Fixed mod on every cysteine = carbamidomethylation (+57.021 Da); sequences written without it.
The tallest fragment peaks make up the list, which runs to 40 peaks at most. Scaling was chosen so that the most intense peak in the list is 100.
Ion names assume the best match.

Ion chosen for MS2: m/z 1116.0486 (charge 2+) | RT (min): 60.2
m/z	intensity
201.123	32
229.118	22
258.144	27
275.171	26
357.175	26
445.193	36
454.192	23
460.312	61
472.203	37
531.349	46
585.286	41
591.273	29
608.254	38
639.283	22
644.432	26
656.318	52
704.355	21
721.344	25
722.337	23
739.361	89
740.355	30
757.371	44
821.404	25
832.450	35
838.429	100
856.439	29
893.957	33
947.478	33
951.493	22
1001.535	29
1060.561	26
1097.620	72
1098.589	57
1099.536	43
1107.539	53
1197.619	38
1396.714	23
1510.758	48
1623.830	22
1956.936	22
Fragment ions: y2 +QK (275.17), y5 +NSD (591.27), y6 +L (704.36), y7 +K (832.45), y8 +D (947.48), y9 +I (1060.56), y10 +H (1197.62), y12 +AQ (1396.71), y13 +N (1510.76), y14 +I (1623.83), y15²⁺ +Y (893.96), b2 +DI (229.12), b4 +TD (445.19), b5 +Y (608.25), b6 +I (721.34), b17 (1956.94), y2-NH3 (258.14), a2 (201.12), prec-NH3²⁺ (1107.54)
First choice: DITDYINAQHIDKLNSDQK (99%)
Modifications: none
Formula: C95H151N27O35
Calculated monoisotopic mass: 2230.0866 Da
Mass error: -1.8 ppm
Backbone bonds with an ion: 12 of 18
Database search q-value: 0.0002
Source protein: Dipeptidyl-peptidase (PBR_0035, D8DXK2)
Protein positions: 133-151
Precursor neutral mass: 2230.083 Da
Order taken from the database: D1-I2, T3-D4, A8-Q9, N15-D17, Q18-K19

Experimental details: Taxon: Segatella baroniae B14. Recorded for this sample: strain: B14; material: cells; medium: M2-B. The proteins had been digested by trypsin. Fragmentation: HCD; instrument: Q Exactive HF.